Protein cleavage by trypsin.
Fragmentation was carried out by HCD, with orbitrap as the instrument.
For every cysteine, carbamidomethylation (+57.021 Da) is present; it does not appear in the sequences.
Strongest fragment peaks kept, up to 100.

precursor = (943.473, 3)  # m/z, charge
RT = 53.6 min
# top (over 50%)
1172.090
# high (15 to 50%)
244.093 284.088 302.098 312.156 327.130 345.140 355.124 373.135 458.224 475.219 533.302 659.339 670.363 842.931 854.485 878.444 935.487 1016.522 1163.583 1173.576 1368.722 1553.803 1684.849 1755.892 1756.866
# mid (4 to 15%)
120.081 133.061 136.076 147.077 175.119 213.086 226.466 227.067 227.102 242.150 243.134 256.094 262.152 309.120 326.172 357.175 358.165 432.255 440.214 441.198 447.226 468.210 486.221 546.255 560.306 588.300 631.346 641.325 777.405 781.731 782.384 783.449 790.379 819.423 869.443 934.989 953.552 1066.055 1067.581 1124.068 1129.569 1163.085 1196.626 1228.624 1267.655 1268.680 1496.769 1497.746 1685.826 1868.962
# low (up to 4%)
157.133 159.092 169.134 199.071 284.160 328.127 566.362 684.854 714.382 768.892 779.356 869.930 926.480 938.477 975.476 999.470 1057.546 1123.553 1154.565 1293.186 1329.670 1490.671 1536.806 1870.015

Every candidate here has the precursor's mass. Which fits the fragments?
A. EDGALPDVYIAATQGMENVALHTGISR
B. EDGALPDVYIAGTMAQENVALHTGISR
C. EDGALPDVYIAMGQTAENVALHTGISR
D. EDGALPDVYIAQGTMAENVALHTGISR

It's C: EDGALPDVYIAMGQTAENVALHTGISR. Matched b and y ions stand at 24 for A, 24 for B, 30 for C and 25 for D.

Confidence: 90%
Matched peaks:
y1	175.119
y2	262.152
y4	432.255
y5	533.302
y6	670.363
y7	783.449
y8	854.485
y9	953.552
y10	1067.581
y11	1196.626
y12	1267.655
y13	1368.722
y13 2+	684.854
y14	1496.769
y15	1553.803
y15 2+	777.405
y16	1684.849
y16 2+	842.931
y17	1755.892
y17 2+	878.444
y18	1868.962
y18 2+	934.989
y19 2+	1016.522
y20 2+	1066.055
y21 2+	1123.553
y22 2+	1172.090
y23 2+	1228.624
b3	302.098
b4	373.135
b5	486.221
y15-NH3	1536.806
y15-NH3 2+	768.892
y17-H2O 2+	869.443
y17-NH3 2+	869.930
y18-NH3 2+	926.480
y20-NH3 2+	1057.546
y22-H2O 2+	1163.085
y22-NH3 2+	1163.583
b2-H2O	227.067
b3-H2O	284.088
b4-H2O	355.124
b5-H2O	468.210
b8-H2O	779.356
a4	345.140
a5	458.224
internal PD	213.086
internal GAL	242.150
internal EN	244.093
internal PDV	312.156
internal LPD	326.172
internal DGAL	357.175
internal PDVY	475.219
internal PDVYI	588.300
internal PDVYIA	659.339
Y immonium	136.076
y18 2+ M+1	935.487